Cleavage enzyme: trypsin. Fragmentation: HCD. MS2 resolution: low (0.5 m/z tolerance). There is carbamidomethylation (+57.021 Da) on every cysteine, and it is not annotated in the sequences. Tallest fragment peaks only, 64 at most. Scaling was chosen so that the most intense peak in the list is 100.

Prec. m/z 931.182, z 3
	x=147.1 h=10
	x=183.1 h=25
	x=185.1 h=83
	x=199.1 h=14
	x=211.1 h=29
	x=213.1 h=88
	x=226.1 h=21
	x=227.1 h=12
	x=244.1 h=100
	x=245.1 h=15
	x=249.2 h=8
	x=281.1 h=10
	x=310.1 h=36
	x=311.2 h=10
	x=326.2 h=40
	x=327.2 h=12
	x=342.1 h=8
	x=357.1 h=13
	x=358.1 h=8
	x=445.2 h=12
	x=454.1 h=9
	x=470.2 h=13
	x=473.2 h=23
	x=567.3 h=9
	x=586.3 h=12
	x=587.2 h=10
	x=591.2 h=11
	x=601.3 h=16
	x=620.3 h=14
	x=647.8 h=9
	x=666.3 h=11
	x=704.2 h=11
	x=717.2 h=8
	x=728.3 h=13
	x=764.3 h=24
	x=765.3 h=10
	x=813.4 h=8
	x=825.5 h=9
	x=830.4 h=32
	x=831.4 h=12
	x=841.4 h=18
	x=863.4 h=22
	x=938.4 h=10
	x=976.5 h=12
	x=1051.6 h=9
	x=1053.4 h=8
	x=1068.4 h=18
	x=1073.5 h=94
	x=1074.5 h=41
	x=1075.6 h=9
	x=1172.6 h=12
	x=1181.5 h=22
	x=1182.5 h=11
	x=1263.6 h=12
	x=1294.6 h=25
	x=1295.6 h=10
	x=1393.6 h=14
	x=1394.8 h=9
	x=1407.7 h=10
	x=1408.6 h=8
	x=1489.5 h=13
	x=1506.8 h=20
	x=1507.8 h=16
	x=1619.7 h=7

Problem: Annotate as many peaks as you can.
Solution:
147.1,y1 +K
244.1,y2 +P
601.3,y5 +IED
764.3,y6 +Y
863.4,y7 +V
976.5,y8 +L
1073.5,y9 +P
1172.6,y10 +V
938.4,y16++
704.2,y18+++ +SF
213.1,b2 +IV
326.2,b3 +L
1053.4,b9
1263.6,b11 +PL
1506.8,b13 +NE
1619.7,b14 +L
226.1,y2-H2O
342.1,y3-NH3
470.2,y4-H2O
185.1,a2
765.3,y6 M+1
1074.5,y9 M+1
1507.8,b13 M+1

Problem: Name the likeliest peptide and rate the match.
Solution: IVLLNESFHPLNELVPLVYIEDPK [99%]